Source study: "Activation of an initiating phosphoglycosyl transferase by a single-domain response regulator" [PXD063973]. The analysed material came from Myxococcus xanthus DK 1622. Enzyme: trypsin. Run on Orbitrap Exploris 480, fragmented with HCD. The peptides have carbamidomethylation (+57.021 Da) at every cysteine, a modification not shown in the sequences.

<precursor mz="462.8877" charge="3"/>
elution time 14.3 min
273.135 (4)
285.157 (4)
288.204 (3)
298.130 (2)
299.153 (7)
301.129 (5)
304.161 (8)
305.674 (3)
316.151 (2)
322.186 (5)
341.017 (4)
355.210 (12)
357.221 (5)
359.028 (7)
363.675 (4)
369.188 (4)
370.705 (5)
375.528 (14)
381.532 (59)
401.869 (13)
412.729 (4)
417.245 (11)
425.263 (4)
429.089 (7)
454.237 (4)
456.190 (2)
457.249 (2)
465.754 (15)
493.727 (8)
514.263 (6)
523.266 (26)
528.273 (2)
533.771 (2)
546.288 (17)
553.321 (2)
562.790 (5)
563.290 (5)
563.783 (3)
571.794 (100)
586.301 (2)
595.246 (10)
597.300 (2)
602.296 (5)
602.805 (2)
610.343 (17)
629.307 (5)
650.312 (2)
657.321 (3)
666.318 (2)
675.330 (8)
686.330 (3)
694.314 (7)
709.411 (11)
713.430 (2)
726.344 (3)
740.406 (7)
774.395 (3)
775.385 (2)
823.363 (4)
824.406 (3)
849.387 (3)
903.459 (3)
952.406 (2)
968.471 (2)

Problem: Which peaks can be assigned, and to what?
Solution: b5-H2O++ = 298.13 | y2 = 304.16 | int PDR = 369.19 | y9+++ = 381.53 | y3 = 417.25 | y7++ = 465.75 | y8-H2O++ = 514.26 | y8++ = 523.27 | y4-H2O = 528.27 | y4 = 546.29 | y9-H2O++ = 562.79 | y9-H2O++ 13C = 563.29 | y9++ = 571.79 | b5-H2O = 595.25 | int PDRVE = 597.30 | y10++ = 629.31 | y5-H2O = 657.32 | y5 = 675.33 | b6-H2O = 694.31 | int PDRVEE = 726.34 | y6 = 774.40 | b7-H2O = 823.36 | b8-H2O = 952.41

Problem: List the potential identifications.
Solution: EDPDRVEELER [99%]